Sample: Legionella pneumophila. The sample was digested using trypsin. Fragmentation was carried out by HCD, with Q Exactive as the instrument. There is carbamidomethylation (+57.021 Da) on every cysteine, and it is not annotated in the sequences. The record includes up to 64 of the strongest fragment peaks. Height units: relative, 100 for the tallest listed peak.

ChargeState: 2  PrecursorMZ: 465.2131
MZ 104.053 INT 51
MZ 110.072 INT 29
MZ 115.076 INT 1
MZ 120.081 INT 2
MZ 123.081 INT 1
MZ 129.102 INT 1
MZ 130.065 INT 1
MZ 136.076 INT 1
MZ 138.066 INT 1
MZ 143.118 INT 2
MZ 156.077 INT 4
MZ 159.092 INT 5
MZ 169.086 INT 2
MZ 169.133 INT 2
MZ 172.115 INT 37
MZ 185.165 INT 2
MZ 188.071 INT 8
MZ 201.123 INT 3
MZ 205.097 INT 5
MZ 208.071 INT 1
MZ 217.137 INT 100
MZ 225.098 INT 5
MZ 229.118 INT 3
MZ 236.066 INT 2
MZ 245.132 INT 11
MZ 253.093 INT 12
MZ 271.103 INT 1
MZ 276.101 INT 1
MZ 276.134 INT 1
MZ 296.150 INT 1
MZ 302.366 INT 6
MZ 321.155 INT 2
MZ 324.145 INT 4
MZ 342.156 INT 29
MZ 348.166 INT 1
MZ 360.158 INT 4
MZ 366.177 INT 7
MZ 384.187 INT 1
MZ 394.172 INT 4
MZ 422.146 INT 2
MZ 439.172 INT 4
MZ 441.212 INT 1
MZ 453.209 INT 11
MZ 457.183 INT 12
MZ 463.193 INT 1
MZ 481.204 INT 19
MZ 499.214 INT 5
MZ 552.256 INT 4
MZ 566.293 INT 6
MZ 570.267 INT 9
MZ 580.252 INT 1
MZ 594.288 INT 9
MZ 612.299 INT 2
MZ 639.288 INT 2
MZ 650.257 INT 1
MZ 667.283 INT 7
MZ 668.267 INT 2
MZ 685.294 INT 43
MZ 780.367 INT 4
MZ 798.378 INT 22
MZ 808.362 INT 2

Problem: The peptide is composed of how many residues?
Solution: Number of residues: 7.

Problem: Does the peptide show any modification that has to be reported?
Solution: The answer is no.

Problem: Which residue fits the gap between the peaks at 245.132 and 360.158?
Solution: A gap of 115.026 fits aspartate (D), residue mass 115.027.

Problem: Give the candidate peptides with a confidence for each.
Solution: MLDIDHW
Posterior probability: 0.99

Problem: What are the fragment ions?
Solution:
  104.053 Imm-M
  110.072 Imm-H
  159.092 Imm-W
  201.123 int(LD-CO)
  205.097 y1
  217.137 a2
  225.098 int(DH-CO)
  229.118 int(LD)
  245.132 b2
  253.093 int(DH)
  324.145 y2-H2O
  342.156 y2
  360.158 b3
  366.177 int(IDH)
  439.172 y3-H2O
  457.183 y3
  481.204 int(DIDH)
  552.256 y4-H2O
  570.267 y4
  667.283 y5-H2O
  685.294 y5
  780.367 y6-H2O
  798.378 y6

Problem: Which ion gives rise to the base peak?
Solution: m/z 217.137, ion a2, the first 2 residues (ML), charge 1+, minus CO.